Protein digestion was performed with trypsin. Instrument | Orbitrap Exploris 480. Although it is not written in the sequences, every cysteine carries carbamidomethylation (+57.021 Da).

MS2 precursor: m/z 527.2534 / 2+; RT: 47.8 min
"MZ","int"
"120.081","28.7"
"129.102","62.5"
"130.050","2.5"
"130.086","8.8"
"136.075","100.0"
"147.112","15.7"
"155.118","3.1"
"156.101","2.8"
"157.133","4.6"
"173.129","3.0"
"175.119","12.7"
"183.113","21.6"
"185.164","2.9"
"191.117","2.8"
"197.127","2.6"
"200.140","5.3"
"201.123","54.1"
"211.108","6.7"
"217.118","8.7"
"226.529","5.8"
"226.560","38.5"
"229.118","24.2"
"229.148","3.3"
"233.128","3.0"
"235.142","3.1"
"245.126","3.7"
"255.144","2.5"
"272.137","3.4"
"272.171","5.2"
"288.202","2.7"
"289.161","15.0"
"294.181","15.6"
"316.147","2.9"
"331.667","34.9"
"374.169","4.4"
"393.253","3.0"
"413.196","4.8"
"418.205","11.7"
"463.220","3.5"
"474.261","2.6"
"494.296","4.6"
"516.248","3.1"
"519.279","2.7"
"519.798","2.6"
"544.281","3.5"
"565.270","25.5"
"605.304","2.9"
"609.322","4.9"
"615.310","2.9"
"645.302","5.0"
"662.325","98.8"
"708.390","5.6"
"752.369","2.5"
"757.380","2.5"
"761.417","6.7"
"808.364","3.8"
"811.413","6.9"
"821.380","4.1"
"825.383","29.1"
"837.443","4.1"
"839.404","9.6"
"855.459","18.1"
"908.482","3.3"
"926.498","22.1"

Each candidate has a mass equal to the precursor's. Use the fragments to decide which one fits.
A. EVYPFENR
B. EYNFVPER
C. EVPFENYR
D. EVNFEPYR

A, peptide EVYPFENR. The number of matched b and y ions is 9 for A, 1 for B, 4 for C and 4 for D.

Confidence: very strong
Peak assignments: y1+ = 175.119, y2+ = 289.161, y3+ = 418.205, y4+ = 565.270, y5+ = 662.325, y5++ = 331.667, y6+ = 825.383, y6++ = 413.196, b2+ = 229.118, y2-NH3+ = 272.137, y5-NH3+ = 645.302, y6-NH3+ = 808.364, b2-H2O+ = 211.108, b3-H2O+ = 374.169, a2+ = 201.123, internal PF = 245.126, imm(F) = 120.081, imm(Y) = 136.075
Probably mixed in: KAFVDTVFK, charge 2, m/z 527.80; its peaks: y1+ = 147.112, b2+ = 200.140, y2+ = 294.181, y4+ = 494.296, y5+ = 609.322, y6+ = 708.390, b7+ = 761.417, y7+ = 855.459, b8+ = 908.482, y8+ = 926.498